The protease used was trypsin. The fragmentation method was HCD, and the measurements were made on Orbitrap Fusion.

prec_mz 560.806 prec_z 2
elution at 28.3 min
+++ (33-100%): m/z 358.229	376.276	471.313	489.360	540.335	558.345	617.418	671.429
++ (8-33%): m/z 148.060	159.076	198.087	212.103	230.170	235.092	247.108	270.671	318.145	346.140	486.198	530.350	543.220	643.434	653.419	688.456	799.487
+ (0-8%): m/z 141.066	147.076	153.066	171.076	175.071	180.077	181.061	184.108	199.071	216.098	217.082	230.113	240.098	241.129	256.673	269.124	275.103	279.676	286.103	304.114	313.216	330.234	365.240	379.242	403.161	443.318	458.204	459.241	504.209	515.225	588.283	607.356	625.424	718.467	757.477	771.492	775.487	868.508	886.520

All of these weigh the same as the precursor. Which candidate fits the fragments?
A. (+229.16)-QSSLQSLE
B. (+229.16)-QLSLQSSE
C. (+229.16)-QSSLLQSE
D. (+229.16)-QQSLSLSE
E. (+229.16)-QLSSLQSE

B
In terms of matched b and y ions, the counts are 2 for A, 8 for B, 4 for C, 4 for D and 6 for E.

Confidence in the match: very strong
Fragment matches: y1 = 148.060 | y2 = 235.092 | b1 = 358.229 | b2 = 471.313 | b3 = 558.345 | b4 = 671.429 | b5 = 799.487 | b6 = 886.520 | y2-18 = 217.082 | y3-18 = 304.114 | b3-18 = 540.335 | b4-18 = 653.419 | b6-18 = 868.508 | a1 = 330.234 | a2 = 443.318 | a3 = 530.350 | a4 = 643.434 | a5 = 771.492 | internal SS-28 = 147.076 | internal SS = 175.071 | internal QS-18 = 198.087 | internal QS = 216.098 | whole tag = 230.170